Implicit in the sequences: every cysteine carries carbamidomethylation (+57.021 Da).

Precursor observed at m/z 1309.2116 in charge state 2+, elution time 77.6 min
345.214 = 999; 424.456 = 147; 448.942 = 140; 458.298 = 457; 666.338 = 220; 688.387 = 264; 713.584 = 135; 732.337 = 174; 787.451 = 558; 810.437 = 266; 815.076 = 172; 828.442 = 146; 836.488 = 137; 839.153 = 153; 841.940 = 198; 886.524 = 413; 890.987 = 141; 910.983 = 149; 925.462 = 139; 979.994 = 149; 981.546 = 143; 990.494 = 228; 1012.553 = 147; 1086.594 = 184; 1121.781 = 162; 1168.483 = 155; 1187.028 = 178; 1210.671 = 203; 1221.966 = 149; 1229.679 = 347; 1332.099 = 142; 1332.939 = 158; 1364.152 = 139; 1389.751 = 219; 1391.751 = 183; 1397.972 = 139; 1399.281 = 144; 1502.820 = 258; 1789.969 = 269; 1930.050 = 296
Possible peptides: {"TALVDAASVSSLLTTTEAVVTEIPTK": "fairly high"}
Molecular formula: C114H197N27O42
Precursor mass error: -0.9 ppm
Cleavages seen: 9 of 25
Observed mass: 2616.409 Da
Assignments: 345.214 -> y3 | 458.298 -> y4 | 688.387 -> y6 | 787.451 -> y7 | 810.437 -> b9-H2O | 828.442 -> b9 | 886.524 -> y8 | 1086.594 -> y10 | 1210.671 -> b13-H2O | 1389.751 -> y13 | 1502.820 -> y14 | 1789.969 -> y17 | 1930.050 -> b20

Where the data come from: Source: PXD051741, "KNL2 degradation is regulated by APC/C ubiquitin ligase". Sample from Arabidopsis thaliana. Conditions of this sample: extract: IgG bead affinity purification, in-gel tryptic digest. The peptides come from proteins digested with trypsin. The mass spectrometer used for acquisition was maXis.